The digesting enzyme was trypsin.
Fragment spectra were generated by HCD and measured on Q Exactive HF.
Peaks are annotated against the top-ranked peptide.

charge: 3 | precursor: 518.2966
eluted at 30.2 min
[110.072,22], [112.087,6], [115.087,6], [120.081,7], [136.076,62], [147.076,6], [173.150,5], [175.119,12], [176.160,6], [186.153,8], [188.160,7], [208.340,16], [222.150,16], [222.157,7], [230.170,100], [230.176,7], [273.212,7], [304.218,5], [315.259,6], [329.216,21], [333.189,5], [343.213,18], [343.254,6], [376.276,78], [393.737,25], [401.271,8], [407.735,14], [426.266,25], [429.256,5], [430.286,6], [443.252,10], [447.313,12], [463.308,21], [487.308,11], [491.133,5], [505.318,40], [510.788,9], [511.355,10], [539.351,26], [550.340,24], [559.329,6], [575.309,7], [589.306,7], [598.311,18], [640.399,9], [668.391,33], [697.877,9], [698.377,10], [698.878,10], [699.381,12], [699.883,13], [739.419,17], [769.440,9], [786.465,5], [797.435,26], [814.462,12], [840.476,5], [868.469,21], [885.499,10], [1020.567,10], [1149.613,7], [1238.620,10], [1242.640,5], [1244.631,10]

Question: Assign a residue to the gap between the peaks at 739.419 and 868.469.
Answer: gap=129.050; residue=glutamate (E); residue mass=129.043

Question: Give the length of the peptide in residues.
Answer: Peptide length = 9 residues.

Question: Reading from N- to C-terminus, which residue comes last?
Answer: K, lysine.

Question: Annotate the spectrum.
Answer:
ion	m/z
y1	376.276
y2	505.318
y4	739.419
y5	868.469
b2^2	222.150
b4^2	343.213
b5	814.462
b5^2	407.735
b6	885.499
b6^2	443.252
b8^2	589.306
y2-18	487.308
b2-17	426.266
b3-17	539.351
b5-17	797.435
a5	786.465
immonium R-17	112.087
immonium Y	136.076
intact tag	230.170

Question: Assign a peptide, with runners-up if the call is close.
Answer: [+229.1629]-GRLEEAYEK[+229.1629]
Posterior probability: 99%

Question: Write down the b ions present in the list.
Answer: b2, b4, b5, b6 and b8.

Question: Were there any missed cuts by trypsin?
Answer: Yes; the enzyme missed 1, after R2.

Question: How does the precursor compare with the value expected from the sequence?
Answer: m/z (calc) = 518.2960; error = +1.1 ppm.

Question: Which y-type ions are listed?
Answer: y1, y2, y4 and y5.